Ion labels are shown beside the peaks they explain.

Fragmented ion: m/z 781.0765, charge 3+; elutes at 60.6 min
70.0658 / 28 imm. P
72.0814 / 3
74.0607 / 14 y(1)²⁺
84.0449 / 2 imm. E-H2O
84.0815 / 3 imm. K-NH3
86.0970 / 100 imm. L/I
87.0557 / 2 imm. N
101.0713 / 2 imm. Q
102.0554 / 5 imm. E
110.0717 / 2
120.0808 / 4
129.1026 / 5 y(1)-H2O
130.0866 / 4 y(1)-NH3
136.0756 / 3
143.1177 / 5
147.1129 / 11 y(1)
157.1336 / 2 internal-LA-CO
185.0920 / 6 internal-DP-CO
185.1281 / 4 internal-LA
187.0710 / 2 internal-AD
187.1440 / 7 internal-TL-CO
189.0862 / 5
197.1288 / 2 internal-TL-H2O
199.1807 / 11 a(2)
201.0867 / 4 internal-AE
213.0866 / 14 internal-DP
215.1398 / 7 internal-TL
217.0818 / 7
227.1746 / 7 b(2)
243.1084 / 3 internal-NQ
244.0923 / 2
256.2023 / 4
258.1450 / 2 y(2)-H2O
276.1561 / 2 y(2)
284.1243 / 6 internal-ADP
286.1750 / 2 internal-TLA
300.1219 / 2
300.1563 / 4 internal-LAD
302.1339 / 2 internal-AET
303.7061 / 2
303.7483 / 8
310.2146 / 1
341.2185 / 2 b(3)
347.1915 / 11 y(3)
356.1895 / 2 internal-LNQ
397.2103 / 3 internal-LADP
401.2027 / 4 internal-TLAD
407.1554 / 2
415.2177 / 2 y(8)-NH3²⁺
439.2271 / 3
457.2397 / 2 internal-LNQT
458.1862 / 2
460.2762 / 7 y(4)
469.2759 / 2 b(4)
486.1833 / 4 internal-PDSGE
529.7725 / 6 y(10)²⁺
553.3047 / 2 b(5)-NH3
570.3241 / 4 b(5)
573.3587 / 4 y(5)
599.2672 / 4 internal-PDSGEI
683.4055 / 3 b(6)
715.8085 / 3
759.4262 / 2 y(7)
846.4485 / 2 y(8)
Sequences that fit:
1. LLNQTLAETLADPDSGEIIAEK, probability 0.99
Formula: C101H169N25O38; Calculated monoisotopic mass: 2340.2060 Da; Mass error: +0.7 ppm; Matched intensity: 85%; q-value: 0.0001; Source protein: DNA-directed RNA polymerase subunit beta (rpoB, A0A3F3HHE0); Location: 291-312; Organism: Fructobacillus tropaeoli; Observed mass: 2340.208 Da

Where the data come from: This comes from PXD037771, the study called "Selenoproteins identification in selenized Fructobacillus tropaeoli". The sample was prepared from Fructobacillus tropaeoli. Sample conditions: strain: CRL 2034; material: cell-free extract; medium: MRSf; time: 24 h growth; extract: size-exclusion chromatography selenium peak fraction, trypsin digest. Digest: trypsin. Instrument: Q Exactive HF; fragmentation: HCD.